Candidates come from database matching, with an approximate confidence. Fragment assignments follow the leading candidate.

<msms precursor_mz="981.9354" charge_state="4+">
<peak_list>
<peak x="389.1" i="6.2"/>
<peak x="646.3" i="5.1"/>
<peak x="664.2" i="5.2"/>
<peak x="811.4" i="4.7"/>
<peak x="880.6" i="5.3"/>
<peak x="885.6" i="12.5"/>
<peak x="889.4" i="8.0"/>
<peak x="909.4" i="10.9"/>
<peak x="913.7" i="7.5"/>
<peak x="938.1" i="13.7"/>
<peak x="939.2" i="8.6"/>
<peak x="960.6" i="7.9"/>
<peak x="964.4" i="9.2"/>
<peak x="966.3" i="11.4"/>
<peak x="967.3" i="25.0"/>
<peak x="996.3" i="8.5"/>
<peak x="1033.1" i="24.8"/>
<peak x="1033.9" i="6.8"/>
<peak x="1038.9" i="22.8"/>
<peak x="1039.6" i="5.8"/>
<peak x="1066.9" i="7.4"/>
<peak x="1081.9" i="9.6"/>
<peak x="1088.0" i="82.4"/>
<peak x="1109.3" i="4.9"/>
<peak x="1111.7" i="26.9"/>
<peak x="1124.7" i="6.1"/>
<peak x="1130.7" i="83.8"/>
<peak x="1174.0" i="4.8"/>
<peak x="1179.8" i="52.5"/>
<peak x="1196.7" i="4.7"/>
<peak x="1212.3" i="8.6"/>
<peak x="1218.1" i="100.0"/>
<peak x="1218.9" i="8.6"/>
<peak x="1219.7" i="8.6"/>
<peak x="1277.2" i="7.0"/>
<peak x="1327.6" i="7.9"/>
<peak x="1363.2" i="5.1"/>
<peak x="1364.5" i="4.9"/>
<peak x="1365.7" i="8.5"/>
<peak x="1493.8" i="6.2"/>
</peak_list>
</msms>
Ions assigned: y17^2 = 1066.9, y20^2 = 1219.7, y21^2 = 1277.2, y22^2 = 1327.6, y22^3 = 885.6, y23^2 = 1363.2, y23^3 = 909.4, y25^3 = 967.3, y26^2 = 1493.8, y26^3 = 996.3, y27^3 = 1038.9, y28^3 = 1088.0, y29^3 = 1111.7, y30^3 = 1130.7, y31^3 = 1179.8, y32^3 = 1218.1, b3 = 389.1, b6 = 664.2, b7 = 811.4, b6-H2O = 646.3, y15^2 or y24^3 = 938.1
Assignment: SWDFGAFQSSSATDSSMEEIFQHLM(ox)AYHQEASKR (0.80); SWDFGAFQSSSATDSSM(ox)EEIFQHLMAYHQEASKR (0.05)
Same sequence; the site is what is uncertain.
Protein: Interferon-induced GTP-binding protein Mx1 (MX1, P20591)
Residues: 558-591

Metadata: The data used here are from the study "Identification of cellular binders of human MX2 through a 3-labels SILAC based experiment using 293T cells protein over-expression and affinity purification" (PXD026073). Organism: Homo sapiens. Experimental condition: strain: 293T; material: cell lysate; extract: streptavidin affinity purification. Peptides were produced with trypsin as the protease. MS/MS acquired on LTQ Orbitrap Velos. Fragment masses are of low resolution, good to about 0.5 m/z.